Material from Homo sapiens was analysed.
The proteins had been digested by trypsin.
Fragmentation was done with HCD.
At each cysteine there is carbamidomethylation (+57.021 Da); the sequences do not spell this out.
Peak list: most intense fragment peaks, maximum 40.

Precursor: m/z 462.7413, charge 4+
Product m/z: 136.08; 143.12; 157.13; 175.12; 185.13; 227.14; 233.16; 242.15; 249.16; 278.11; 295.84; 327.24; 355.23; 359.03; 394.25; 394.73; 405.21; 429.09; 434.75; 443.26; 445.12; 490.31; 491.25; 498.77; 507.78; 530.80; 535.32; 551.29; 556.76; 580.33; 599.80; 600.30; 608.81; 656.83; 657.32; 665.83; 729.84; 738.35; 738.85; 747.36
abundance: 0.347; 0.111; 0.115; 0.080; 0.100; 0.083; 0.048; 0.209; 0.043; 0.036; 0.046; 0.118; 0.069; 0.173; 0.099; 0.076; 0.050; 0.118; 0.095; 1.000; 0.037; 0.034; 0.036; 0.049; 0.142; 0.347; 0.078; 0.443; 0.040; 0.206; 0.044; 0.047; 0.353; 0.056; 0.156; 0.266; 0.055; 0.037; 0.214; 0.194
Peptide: IAGLYNDSEPPRKTMR, almost certain, 99%
Modified residues: none; Formula: C79H130N24O25S; Calculated monoisotopic mass: 1846.9360 Da; Bond coverage: 10 of 15; Protein: SAGA-associated factor 29 (SGF29, Q96ES7); Protein positions: 100-115; Taxon: Homo sapiens; Measured neutral mass: 1846.936 Da; Stretches of unproven order: I1-A2, P11-M15
Peak annotations:
136.08	imm(Y)
157.13	a2
175.12	y1
185.13	b2
242.15	b3
278.11	int. YN
295.84	y7^3
327.24	a4
355.23	b4
394.73	y6^2
405.21	int. AGLY
434.75	y7-NH3^2
443.26	y7^2
498.77	y8-H2O^2
507.78	y8^2
551.29	y9^2
599.80	y10-H2O^2
600.30	y10-NH3^2
608.81	y10^2
656.83	y11-H2O^2
665.83	y11^2
738.35	y12-H2O^2
738.85	y12-NH3^2
747.36	b7